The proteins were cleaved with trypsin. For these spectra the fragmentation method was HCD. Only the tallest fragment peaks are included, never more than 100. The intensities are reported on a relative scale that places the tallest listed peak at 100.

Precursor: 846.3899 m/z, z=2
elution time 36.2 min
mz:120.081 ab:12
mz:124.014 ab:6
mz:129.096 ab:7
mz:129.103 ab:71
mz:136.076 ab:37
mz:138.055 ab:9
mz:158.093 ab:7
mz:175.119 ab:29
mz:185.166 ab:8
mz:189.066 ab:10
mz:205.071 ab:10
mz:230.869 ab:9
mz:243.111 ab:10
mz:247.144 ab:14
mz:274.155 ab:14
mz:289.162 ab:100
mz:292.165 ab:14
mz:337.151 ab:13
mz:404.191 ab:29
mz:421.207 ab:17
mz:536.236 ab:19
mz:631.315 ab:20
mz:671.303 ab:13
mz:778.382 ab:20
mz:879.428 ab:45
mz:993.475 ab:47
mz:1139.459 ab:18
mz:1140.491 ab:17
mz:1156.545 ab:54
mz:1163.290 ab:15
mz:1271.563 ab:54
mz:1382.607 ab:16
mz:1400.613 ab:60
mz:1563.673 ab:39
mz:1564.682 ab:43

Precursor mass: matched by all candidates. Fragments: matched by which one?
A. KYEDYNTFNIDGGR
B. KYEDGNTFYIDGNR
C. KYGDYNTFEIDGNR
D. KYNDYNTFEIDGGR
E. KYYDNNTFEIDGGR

Candidate A: KYEDYNTFNIDGGR.

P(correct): 0.99
Fragment matches:
- 289.162: y3
- 1400.613: y12
- 1271.563: y11
- 1156.545: y10
- 993.475: y9
- 879.428: y8
- 1564.682: y13 13C
- 1563.673: y13
- 136.076: imm. Y
- 404.191: y4
- 175.119: y1
- 778.382: y7
- 631.315: y6
- 536.236: b4
- 421.207: b3
- 1382.607: y12-H2O
- 274.155: b2-H2O
- 292.165: b2
- 120.081: imm. F
- 158.093: y1-NH3